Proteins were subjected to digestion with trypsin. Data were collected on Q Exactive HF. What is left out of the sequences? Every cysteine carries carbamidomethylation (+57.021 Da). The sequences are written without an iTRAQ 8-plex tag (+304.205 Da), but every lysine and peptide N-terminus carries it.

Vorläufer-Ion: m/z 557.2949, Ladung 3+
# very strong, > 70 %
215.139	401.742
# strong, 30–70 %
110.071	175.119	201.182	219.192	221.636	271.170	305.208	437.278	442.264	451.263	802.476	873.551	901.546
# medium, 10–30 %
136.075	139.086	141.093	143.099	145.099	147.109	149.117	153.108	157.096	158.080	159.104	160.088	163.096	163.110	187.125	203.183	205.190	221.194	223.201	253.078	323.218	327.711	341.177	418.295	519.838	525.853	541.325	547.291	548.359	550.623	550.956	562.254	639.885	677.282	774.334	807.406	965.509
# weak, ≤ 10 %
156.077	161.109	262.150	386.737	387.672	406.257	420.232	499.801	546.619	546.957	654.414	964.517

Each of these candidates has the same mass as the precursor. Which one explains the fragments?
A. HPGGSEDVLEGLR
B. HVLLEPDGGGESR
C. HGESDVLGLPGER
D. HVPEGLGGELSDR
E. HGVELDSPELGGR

Answer: B
Series b and y, matched ions: 3 for A, 11 for B, 3 for C, 4 for D and 3 for E.

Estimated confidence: 99%
Fragment assignments:
- imm H, 110.071
- y1, 175.119
- b1 2+, 221.636
- y2, 262.150
- b2 2+, 271.170
- whole tag, 305.208
- b3 2+, 327.711
- y8 2+, 387.672
- b1, 442.264
- y6, 562.254
- b3, 654.414
- y7, 677.282
- y8, 774.334